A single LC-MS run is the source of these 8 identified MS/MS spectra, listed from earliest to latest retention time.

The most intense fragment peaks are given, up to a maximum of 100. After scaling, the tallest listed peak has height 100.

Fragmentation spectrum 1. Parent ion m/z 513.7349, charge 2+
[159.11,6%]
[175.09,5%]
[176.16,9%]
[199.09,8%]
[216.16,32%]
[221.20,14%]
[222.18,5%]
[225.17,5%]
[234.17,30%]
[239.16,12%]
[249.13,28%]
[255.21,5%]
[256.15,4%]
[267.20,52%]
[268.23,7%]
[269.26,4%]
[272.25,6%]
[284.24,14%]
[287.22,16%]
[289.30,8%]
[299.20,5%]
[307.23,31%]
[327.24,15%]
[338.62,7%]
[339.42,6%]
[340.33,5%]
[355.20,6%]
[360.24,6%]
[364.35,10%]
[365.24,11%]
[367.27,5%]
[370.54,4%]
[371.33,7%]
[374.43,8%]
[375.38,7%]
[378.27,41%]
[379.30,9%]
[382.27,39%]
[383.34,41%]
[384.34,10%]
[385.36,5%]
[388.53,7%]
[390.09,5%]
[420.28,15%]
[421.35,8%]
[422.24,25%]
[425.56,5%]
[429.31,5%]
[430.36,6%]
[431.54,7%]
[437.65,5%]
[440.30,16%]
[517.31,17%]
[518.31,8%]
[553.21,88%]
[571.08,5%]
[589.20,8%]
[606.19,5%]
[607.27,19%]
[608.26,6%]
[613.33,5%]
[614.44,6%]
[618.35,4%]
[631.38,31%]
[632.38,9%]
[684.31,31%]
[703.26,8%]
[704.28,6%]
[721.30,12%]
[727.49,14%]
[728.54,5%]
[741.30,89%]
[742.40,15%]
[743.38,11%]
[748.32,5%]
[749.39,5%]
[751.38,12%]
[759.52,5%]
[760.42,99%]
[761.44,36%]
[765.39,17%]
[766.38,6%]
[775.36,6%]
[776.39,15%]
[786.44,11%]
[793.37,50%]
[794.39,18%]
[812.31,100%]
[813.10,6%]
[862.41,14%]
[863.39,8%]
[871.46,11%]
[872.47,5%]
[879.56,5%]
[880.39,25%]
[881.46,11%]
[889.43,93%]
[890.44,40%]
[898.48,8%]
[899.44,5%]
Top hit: HEENPWSK 99%
Monoisotopic mass: 1025.4567 Da
Intensity explained: 40%
Source protein: (2Fe-2S) ferredoxin domain-containing protein (Bd0550, Q6MQC5)
Location: 3-10
Precursor neutral mass: 1025.455 Da
Identified fragments:
* 760.42 = y6
* 889.43 = y7
* 267.20 = b2
* 793.37 = b6
* 890.44 = y7 13C
* 761.44 = y6 13C
* 631.38 = y5
* 234.17 = y2
* 249.13 = b2-18
* 880.39 = b7
* 607.27 = b5
* 794.39 = b6 13C
* 765.39 = a6
* 517.31 = y4
* 776.39 = b6-17
* 420.28 = y3
* 862.41 = b7-18
* 239.16 = a2
* 871.46 = y7-18
* 881.46 = b7 13C
* 632.38 = y5 13C
* 589.20 = b5-18
* 608.26 = b5 13C
* 775.36 = b6-18
* 159.11 = immonium W
* 613.33 = y5-18

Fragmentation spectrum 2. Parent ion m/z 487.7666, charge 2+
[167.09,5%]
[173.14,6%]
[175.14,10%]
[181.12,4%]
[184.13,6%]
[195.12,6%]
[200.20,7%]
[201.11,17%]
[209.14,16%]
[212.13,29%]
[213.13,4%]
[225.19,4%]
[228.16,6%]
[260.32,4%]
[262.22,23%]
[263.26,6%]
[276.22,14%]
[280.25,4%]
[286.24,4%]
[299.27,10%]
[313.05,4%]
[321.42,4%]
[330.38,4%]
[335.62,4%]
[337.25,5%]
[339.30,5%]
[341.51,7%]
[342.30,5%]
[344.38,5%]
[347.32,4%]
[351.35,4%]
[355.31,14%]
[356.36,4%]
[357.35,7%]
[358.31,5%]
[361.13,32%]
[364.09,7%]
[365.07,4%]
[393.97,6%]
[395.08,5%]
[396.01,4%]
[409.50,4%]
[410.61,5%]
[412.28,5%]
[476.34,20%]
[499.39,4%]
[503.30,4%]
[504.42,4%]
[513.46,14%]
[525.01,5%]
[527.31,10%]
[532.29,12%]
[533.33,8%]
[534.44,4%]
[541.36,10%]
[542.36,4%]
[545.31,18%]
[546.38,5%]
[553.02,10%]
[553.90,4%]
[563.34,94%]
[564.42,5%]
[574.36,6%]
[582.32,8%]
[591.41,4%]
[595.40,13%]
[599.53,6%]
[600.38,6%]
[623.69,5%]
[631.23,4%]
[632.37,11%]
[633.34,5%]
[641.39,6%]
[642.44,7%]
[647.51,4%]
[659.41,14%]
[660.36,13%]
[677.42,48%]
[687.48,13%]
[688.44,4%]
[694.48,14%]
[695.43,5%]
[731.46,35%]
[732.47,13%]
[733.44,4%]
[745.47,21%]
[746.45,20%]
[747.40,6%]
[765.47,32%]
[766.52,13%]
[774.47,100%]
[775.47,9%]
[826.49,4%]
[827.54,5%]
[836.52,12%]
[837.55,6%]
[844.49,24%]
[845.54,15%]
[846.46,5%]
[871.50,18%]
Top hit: LSPNSTVTR 99%
Monoisotopic mass: 973.5193 Da
Intensity explained: 38%
Source protein: Protein containing CheY-like receiver (Bd2469, Q6MKD1)
Location: 296-304
Precursor neutral mass: 973.519 Da
Identified fragments:
* 774.47 = y7
* 563.34 = y5
* 677.42 = y6
* 844.49 = y8-17
* 476.34 = y4
* 545.31 = y5-18
* 201.11 = b2
* 845.54 = y8-17 13C
* 276.22 = y2
* 659.41 = y6-18
* 175.14 = y1
* 775.47 = y7 13C
* 582.32 = b6-18
* 600.38 = b6
* 173.14 = a2
* 412.28 = b4
* 564.42 = y5 13C
* 280.25 = b3-18
* 499.39 = b5

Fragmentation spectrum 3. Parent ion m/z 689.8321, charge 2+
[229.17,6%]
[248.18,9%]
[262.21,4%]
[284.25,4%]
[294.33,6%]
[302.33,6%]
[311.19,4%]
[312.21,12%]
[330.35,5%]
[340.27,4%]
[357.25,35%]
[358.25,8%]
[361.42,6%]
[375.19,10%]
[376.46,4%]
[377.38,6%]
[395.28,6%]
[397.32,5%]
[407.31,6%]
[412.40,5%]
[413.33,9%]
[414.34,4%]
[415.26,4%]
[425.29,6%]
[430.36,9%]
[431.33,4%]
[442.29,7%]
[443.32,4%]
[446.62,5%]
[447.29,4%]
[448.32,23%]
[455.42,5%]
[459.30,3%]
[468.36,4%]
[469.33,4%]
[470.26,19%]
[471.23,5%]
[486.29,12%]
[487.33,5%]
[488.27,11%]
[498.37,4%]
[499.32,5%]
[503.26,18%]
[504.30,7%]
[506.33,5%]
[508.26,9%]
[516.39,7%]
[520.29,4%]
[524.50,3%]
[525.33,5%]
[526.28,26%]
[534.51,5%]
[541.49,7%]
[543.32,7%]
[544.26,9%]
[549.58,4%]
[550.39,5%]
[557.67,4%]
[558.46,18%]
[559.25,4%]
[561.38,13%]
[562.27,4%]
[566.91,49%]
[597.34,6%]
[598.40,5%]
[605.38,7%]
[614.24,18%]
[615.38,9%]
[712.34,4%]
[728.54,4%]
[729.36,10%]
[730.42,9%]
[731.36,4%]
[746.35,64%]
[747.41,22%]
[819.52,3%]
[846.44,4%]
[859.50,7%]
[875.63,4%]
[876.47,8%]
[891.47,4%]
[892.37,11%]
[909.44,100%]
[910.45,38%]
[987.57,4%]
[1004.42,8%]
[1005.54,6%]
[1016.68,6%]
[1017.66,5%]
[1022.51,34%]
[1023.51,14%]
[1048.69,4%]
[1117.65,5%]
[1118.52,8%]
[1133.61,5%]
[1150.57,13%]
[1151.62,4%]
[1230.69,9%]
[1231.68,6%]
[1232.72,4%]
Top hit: VEQIYNEQNNK 99%
Monoisotopic mass: 1377.6525 Da
Intensity explained: 54%
Precursor neutral mass: 1377.650 Da
Identified fragments:
* 909.44 = y7
* 746.35 = y6
* 566.91 = y9-18^2+
* 910.45 = y7 13C
* 357.25 = b3
* 1022.51 = y8
* 747.41 = b6
* 470.26 = b4
* 503.26 = y4
* 614.24 = y5-18
* 1023.51 = y8 13C
* 1150.57 = y9
* 486.29 = y4-17
* 892.37 = y7-17
* 729.36 = b6-18 or y6-17
* 375.19 = y3
* 876.47 = b7
* 1118.52 = b9
* 504.30 = y4 13C
* 442.29 = a4
* 605.38 = a5
* 229.17 = b2
* 1133.61 = y9-17
* 471.23 = b4 13C
* 487.33 = y4-17 13C
* 1151.62 = y9 13C
* 891.47 = y7-18

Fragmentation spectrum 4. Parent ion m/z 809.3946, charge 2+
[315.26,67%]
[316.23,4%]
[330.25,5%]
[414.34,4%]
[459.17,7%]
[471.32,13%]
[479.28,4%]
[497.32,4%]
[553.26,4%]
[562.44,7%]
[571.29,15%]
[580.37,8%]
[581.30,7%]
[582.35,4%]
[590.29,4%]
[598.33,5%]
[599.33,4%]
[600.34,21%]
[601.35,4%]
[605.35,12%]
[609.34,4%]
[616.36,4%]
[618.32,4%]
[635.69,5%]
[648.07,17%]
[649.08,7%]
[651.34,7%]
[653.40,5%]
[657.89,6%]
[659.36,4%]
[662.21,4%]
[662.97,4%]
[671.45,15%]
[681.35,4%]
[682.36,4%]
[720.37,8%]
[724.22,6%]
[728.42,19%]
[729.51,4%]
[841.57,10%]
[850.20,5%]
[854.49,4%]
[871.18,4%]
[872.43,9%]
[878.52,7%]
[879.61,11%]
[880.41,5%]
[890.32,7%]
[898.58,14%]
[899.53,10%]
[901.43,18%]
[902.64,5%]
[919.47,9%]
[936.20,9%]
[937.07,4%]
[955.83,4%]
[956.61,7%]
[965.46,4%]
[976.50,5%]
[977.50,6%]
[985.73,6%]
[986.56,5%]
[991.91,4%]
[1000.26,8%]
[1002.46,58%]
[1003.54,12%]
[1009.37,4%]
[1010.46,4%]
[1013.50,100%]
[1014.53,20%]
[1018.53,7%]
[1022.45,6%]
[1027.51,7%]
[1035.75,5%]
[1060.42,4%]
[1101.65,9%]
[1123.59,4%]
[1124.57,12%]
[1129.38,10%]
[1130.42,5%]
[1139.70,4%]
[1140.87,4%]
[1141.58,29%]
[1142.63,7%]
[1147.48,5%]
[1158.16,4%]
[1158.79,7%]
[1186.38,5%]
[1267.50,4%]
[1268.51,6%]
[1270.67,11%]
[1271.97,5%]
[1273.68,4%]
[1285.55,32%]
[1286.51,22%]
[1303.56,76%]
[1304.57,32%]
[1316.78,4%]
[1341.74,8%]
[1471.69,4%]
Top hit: MTLNGVTYSATGSTSK 90%
Monoisotopic mass: 1616.7716 Da
Intensity explained: 17%
Source protein: Outer membrane protein beta-barrel domain-containing protein (Bd3061, Q6MIT7)
Location: 91-106
Precursor neutral mass: 1616.775 Da
Identified fragments:
* 1002.46 = y10
* 1141.58 = y12-17
* 901.43 = y9
* 1003.54 = y10 13C
* 1101.65 = y11
* 580.37 = y6
* 720.37 = y8-18
* 1142.63 = y12-17 13C
* 651.34 = y7
* 598.33 = b6-18
* 1471.69 = b15
* 479.28 = y5
* 616.36 = b6
* 1139.70 = b11

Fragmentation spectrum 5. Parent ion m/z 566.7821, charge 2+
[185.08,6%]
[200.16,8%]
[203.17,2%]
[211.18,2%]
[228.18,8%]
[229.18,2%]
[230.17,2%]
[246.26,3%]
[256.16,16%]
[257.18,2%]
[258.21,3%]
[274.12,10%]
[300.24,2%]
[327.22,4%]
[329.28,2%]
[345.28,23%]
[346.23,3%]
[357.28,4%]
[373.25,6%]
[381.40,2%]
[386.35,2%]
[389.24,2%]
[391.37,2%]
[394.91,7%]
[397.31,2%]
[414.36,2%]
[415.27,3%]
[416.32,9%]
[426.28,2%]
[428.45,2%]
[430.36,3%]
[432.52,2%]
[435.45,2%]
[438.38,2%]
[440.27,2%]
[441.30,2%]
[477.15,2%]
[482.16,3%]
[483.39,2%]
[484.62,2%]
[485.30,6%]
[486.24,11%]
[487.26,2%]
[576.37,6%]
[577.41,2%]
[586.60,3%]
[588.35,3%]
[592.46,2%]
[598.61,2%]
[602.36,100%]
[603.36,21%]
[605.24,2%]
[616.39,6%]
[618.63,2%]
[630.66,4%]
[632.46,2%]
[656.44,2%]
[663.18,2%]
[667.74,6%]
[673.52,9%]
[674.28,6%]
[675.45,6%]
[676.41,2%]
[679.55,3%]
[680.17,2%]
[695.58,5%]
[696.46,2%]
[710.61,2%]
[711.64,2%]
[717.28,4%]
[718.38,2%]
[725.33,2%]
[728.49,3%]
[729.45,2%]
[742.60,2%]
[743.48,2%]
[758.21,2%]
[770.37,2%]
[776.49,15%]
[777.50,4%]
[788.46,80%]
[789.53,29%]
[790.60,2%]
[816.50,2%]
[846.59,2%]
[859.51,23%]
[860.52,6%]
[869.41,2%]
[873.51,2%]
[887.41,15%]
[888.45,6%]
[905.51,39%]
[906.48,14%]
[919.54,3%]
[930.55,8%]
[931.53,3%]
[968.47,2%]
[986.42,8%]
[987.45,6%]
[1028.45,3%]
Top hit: DSAAWGEAVVK 90%
Monoisotopic mass: 1131.5560 Da
Intensity explained: 58%
Source protein: Cell morphology protein (Bd2392, Q6MKJ6)
Location: 205-215
Precursor neutral mass: 1131.550 Da
Identified fragments:
* 602.36 = y6
* 788.46 = y7
* 789.53 = y7 13C
* 345.28 = y3
* 859.51 = y8
* 603.36 = y6 13C
* 256.16 = b3-18
* 887.41 = b9
* 274.12 = b3
* 416.32 = y4
* 228.18 = y2-18
* 986.42 = b10
* 930.55 = y9
* 860.52 = y8 13C
* 888.45 = b9 13C
* 185.08 = b2-18
* 987.45 = b10 13C
* 717.28 = b7
* 246.26 = y2
* 931.53 = y9 13C
* 588.35 = b6
* 430.36 = y8^2+
* 968.47 = b10-18

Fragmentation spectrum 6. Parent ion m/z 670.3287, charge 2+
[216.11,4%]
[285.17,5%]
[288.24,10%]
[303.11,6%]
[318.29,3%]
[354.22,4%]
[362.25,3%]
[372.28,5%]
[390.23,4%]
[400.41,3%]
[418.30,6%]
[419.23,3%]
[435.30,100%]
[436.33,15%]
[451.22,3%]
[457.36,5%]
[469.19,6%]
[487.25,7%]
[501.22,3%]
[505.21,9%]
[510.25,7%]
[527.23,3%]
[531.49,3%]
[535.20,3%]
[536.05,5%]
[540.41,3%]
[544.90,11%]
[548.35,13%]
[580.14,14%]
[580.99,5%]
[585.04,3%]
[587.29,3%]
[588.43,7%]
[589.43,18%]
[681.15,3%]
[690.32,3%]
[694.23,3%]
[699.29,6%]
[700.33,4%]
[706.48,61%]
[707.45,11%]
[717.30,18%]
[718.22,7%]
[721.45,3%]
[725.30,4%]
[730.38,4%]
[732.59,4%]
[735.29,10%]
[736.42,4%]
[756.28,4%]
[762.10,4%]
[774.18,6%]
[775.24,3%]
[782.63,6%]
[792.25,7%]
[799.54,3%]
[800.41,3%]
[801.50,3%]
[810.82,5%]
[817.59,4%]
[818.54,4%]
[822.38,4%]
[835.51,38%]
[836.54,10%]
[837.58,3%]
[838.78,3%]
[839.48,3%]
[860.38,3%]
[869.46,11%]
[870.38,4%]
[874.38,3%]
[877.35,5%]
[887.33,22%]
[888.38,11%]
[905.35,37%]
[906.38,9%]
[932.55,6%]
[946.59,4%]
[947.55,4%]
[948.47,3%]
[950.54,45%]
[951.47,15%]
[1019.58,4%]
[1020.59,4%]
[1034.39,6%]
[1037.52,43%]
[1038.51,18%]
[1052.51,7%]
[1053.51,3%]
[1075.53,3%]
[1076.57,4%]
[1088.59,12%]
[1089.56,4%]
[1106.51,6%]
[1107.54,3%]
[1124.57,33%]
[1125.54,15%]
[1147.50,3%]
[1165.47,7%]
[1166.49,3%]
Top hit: SGASSDETGIFLR 99%
Monoisotopic mass: 1338.6416 Da
Intensity explained: 70%
Source protein: Type III pantothenate kinase (coaX, Q6MHI0)
Location: 32-44
Precursor neutral mass: 1338.643 Da
Identified fragments:
* 435.30 = y3
* 706.48 = y6
* 950.54 = y8
* 1037.52 = y9
* 835.51 = y7
* 905.35 = b10
* 1124.57 = y10
* 887.33 = b10-18
* 589.43 = y11-18^2+
* 1038.51 = y9 13C
* 717.30 = b8-18
* 436.33 = y3 13C
* 1125.54 = y10 13C
* 951.47 = y8 13C
* 548.35 = y4
* 707.45 = y6 13C
* 888.38 = b10-18 13C
* 836.54 = y7 13C
* 288.24 = y2
* 735.29 = b8
* 906.38 = b10 13C
* 505.21 = b6
* 487.25 = b6-18
* 1052.51 = b11
* 718.22 = b8-18 13C
* 792.25 = b9
* 1165.47 = b12
* 932.55 = y8-18
* 303.11 = b4
* 1034.39 = b11-18
* 285.17 = b4-18
* 216.11 = b3
* 1019.58 = y9-18
* 390.23 = b5
* 736.42 = b8 13C
* 1147.50 = b12-18
* 1053.51 = b11 13C
* 1166.49 = b12 13C
* 362.25 = a5

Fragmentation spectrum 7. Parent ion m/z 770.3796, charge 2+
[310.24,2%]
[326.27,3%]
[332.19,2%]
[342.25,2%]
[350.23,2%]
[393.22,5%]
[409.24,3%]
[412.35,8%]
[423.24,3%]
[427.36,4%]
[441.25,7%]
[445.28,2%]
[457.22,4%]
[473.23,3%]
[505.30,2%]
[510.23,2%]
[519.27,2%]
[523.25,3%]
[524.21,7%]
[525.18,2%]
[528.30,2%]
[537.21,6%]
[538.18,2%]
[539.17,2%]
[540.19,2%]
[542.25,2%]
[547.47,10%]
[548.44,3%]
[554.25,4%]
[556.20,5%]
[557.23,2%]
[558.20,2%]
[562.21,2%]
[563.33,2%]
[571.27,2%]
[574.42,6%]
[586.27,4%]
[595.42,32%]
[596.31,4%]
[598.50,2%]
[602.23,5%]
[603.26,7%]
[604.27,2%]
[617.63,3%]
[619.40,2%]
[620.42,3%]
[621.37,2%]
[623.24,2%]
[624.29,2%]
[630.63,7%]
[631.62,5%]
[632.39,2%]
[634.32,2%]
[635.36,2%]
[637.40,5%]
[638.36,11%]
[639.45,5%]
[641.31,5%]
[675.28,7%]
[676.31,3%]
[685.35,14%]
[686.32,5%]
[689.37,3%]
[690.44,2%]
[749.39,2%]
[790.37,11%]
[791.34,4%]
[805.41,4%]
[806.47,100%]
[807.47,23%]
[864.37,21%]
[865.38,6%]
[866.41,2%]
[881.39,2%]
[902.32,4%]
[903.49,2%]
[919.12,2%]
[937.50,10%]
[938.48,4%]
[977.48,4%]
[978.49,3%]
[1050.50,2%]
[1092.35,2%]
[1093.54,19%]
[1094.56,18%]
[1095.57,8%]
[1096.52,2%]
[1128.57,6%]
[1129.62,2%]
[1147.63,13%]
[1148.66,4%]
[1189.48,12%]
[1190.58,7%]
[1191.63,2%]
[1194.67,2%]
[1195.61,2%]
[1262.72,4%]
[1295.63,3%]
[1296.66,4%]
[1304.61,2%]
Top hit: YNDPLMPAPEPPAK 99%
Monoisotopic mass: 1538.7439 Da
Intensity explained: 36%
Source protein: Predicted exonuclease of the beta-lactamase family (Bd2036, Q6MLH4)
Location: 185-198
Precursor neutral mass: 1538.745 Da
Identified fragments:
* 806.47 = y8
* 807.47 = y8 13C
* 1147.63 = y11
* 638.36 = y6
* 937.50 = y9
* 412.35 = y4
* 603.26 = b5
* 1128.57 = b10
* 393.22 = b3
* 639.45 = y6 13C
* 586.27 = b5-17
* 1148.66 = y11 13C
* 1262.72 = y12
* 938.48 = y9 13C
* 473.23 = b4-17
* 620.42 = y6-18
* 604.27 = b5 13C

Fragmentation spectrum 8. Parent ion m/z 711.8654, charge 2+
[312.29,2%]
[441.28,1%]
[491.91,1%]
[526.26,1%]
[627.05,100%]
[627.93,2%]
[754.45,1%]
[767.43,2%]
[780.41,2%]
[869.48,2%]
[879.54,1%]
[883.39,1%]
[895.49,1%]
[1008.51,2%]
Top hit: GLPM[Oxidation]EVVYEELK 90%
Monoisotopic mass: 1421.7112 Da
Intensity explained: 84%
Source protein: Integral HD domain-containing protein (B9G79_07115, A0A1Z3N7E1)
Location: 164-175
Precursor neutral mass: 1421.716 Da
Identified fragments:
* 627.05 = y10^2+

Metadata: Recorded for this sample: organism: Bdellovibrio bacteriovorus; material: cells; extract: sucrose gradient top fraction (soluble cytosolic proteins); method: LTQ Orbitrap Velos, CID, 120 min stepped gradient. The proteins were cleaved with trypsin. Acquired with CID fragmentation. Fragment masses are of low resolution, good to about 0.5 m/z.